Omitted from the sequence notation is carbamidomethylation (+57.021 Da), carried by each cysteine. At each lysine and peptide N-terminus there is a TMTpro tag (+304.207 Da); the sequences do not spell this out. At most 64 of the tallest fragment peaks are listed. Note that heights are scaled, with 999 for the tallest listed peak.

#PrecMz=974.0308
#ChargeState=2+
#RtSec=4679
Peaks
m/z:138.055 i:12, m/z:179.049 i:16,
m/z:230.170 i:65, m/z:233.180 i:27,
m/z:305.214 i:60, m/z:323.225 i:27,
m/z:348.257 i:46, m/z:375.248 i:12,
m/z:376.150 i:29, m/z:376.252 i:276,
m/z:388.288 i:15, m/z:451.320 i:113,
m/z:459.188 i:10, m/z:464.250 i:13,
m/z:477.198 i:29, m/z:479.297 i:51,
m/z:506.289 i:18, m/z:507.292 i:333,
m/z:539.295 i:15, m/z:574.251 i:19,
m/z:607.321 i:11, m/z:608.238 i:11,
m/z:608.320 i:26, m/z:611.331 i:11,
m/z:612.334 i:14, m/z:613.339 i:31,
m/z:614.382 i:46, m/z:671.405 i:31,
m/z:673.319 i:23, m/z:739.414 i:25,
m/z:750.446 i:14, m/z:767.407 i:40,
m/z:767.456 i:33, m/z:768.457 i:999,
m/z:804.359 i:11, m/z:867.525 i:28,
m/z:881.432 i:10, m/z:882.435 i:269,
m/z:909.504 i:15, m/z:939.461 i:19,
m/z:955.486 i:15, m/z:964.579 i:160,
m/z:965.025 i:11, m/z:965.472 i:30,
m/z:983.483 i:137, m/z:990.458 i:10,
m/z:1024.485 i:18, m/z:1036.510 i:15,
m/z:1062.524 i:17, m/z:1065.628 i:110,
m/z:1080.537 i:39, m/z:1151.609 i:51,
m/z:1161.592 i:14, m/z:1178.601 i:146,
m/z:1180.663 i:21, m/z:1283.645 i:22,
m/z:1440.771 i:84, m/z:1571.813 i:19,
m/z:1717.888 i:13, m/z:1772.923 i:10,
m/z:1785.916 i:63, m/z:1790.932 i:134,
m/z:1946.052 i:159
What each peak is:
ion	m/z
y1 +K	451.320
y2 +Y	614.382
y3 +G	671.405
y4 +P	768.457
y5 +V	867.525
y6 +P	964.579
y7 +T	1065.628
y8 +D	1180.663
y10 +PY	1440.771
y11 +M	1571.813
b1 +A	376.252
b2 +M	507.292
b4 +PY	767.407
b5 +D	882.435
b6 +T	983.483
b7 +P	1080.537
y4-H2O	750.446
b6-H2O	965.472
b7-H2O	1062.524
b8-H2O	1161.592
a1	348.257
a2	479.297
a4	739.414
a6	955.486
prec-H2O 2+	965.025
internal-PYD	376.150
internal-PYDT	477.198
internal-PYDTP	574.251
internal-PYDTPV	673.319
whole tag	305.214
Best match: AMPYDTPVPGYK
Confidence: confident, 99%
PTMs: only the fixed ones | Formula: C78[13C]14H141N15[15N]4O24S | Theoretical neutral mass: 1946.0469 Da | Backbone bonds with an ion: 10 of 11 | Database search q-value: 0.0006 | Protein's organism: Rattus norvegicus | Termini: one end was not made by the enzyme | Order taken from the database: P3-Y4

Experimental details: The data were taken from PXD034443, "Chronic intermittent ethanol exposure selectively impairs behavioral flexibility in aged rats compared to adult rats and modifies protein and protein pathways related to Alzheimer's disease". Biological source: Rattus norvegicus. Recorded for this sample: material: hippocampus; time: young adult (8 weeks old at start); tmt mix: ethanol gavage and water gavage rats; fraction: 7. Proteolytic enzyme: trypsin. Instrument | Q Exactive HF.